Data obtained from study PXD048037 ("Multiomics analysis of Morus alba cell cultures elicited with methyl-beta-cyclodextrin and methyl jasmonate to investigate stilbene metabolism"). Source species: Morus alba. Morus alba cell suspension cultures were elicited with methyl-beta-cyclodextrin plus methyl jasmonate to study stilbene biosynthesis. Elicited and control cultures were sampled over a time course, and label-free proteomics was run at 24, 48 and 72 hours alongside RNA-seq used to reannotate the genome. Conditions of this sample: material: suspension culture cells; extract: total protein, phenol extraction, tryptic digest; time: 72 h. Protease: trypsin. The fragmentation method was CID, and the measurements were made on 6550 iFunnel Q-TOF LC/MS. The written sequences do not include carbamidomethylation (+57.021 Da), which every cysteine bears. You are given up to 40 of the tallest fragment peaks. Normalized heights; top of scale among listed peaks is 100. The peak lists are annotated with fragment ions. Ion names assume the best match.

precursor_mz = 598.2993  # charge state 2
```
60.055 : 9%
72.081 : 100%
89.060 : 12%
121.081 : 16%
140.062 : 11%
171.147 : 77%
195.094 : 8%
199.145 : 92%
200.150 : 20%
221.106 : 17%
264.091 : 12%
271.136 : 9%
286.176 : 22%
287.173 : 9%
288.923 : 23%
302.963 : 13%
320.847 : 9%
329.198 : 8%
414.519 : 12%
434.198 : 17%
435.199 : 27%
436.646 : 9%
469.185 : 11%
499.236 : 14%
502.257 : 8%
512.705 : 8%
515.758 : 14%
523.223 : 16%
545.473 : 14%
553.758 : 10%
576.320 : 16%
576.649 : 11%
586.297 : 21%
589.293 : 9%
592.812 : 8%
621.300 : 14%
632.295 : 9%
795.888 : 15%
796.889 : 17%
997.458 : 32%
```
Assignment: not identified